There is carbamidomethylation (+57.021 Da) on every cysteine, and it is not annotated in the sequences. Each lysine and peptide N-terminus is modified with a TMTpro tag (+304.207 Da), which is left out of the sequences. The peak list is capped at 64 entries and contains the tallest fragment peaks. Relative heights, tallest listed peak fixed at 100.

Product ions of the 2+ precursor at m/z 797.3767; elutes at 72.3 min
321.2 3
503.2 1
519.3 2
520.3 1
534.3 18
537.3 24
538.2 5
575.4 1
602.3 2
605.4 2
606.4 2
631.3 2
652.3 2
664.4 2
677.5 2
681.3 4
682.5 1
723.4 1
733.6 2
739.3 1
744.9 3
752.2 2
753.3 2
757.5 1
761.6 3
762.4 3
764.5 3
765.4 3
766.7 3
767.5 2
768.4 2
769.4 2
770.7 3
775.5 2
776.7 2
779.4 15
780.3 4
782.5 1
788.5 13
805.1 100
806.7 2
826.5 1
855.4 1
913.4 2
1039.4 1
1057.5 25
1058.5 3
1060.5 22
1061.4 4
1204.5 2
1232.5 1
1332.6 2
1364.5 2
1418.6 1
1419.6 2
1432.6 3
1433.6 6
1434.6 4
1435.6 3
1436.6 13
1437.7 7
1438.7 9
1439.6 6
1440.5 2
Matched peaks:
y4	537.3
y5	652.3
y8	913.4
y9	1060.5
b3	534.3
b4	681.3
b5	768.4
b6	855.4
b8	1057.5
b10	1332.6
b11	1419.6
prec-H2O(2+)	788.5
y4+i	538.2
b4+i	682.5
b8+i	1058.5
y9+i	1061.4
Hits: {"GGDFSSSDFQSR": 0.99}
Mods: only the fixed ones
Elemental formula: C61[13C]7H101N17[15N]2O25
Calculated monoisotopic mass: 1592.7392 Da
Precursor mass error: -0.2 ppm
Matched intensity: 35%
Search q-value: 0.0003
Taxon: Homo sapiens
Order not shown by the fragments: G1-D3, F9-Q10

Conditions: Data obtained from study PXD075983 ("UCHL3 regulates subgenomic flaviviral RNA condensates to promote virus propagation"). The biological material was derived from Homo sapiens. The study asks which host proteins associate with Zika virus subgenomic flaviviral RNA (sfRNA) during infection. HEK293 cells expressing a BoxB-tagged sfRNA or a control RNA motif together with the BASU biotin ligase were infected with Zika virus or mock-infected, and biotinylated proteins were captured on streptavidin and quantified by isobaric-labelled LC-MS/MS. The protease here was trypsin. Instrument and fragmentation method: Q Exactive HF, CID. Low-resolution MS/MS; allow 0.5 m/z on fragment masses.